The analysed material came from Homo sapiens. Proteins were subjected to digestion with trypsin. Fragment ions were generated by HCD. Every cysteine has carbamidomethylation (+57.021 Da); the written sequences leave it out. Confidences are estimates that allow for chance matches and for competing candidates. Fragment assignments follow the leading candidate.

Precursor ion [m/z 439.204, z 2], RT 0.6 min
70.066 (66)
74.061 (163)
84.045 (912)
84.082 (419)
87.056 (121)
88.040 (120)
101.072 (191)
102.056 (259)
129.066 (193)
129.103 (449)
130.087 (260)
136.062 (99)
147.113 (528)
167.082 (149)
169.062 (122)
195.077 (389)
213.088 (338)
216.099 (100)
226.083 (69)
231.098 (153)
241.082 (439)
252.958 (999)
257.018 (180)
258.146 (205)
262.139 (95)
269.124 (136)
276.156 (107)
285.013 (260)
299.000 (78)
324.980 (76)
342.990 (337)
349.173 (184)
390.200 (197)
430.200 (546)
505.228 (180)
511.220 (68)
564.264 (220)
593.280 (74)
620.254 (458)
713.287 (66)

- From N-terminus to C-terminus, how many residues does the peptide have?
  The peptide is 9 residues long.

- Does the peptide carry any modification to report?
  No, none.

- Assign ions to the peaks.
  * 84.045 = immonium Q-NH3
* 84.082 = immonium K-NH3
* 88.040 = immonium D
* 101.072 = a1
* 129.103 = y1-H2O
* 130.087 = y1-NH3
* 147.113 = y1
* 169.062 = b2-NH3
* 216.099 = GAS internal
* 226.083 = b3-NH3
* 262.139 = y2
* 349.173 = y3
* 430.200 = prec-H2O++
* 511.220 = b6-H2O
* 564.264 = y5
* 713.287 = b8-H2O

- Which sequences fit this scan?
  QGGASQSDK (0.99)

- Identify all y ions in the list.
  y1, y2, y3 and y5.